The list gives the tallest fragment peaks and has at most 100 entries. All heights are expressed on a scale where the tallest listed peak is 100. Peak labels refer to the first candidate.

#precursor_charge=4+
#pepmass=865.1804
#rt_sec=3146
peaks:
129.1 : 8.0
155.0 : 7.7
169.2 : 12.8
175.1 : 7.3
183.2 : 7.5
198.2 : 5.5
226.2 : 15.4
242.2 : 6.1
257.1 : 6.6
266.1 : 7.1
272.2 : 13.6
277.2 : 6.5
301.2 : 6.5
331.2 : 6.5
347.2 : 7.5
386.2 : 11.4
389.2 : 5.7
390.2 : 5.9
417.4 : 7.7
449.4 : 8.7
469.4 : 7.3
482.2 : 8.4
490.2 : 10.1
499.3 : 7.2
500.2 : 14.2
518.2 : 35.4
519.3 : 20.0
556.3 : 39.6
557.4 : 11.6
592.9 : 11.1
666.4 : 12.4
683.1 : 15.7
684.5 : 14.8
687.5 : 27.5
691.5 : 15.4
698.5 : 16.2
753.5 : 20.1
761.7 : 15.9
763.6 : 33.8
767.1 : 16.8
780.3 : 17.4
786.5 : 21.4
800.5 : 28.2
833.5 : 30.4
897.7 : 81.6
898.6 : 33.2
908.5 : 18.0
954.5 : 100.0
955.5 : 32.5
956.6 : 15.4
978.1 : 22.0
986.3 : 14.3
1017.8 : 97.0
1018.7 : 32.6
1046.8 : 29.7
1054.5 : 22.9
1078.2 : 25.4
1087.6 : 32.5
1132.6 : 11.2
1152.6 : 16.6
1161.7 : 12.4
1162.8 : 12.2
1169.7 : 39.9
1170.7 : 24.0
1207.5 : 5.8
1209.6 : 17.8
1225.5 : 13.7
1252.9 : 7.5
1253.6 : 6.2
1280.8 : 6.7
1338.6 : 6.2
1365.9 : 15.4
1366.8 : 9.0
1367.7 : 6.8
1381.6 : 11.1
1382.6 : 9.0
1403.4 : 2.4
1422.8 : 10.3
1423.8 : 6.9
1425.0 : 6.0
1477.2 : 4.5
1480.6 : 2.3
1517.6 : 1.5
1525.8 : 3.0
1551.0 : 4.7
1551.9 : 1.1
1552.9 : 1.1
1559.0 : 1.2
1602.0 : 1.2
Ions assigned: y1+ +R 175.1 | y2+ +P 272.2 | y3+ +N 386.2 | y4+ +L 499.3 | y5+ +G 556.3 | y6+ +M 687.5 | y7+ +L 800.5 | y8++ +P 449.4 | y9+ +G 954.5 | y11+ +SQ 1169.7 | y13+ +PV 1365.9 | y14+ +G 1422.8 | y15+ +Q 1551.0 | b4+ 390.2 | b14+ 1367.7 | b14++ 684.5 | b16++ +PG 761.7 | b21++ 1017.8 | b22++ +G 1046.8 | b24+++ +PV 763.6 | b27++ +SQG 1280.8 | y11-NH3+ 1152.6 | b19++ or y8+ 897.7 | y5+ iso1 557.4 | y11+ iso1 1170.7 | y13+ iso1 1366.8 | y14+ iso1 1423.8 | y15+ iso1 1551.9
Interpretation: GM(+15.99)QGPPHPHGIQGGPGSQGIQGPVSQGPLMGLNPR isolated at M+1
Assignment confidence: 0.85
Lower-ranked matches: another sequence or form (0.15)
Molecular formula: C147H234N48O45S2
Calculated monoisotopic mass: 3455.6939 Da
Backbone bonds with an ion: 16 of 34
Species: Homo sapiens
Order not shown by the fragments: G1-G4, P5-G14, P15-G16, S17-I20, P23-V24, S25-Q26

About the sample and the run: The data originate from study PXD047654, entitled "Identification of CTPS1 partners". Species: Homo sapiens. Conditions of this sample: strain: HEK293T; material: cells; extract: GFP-Trap immunoprecipitate, on-bead tryptic digest. Enzyme used for proteolysis: trypsin. Acquisition details: instrument Orbitrap Fusion, fragmentation HCD. MS2 resolution: low (0.5 m/z tolerance).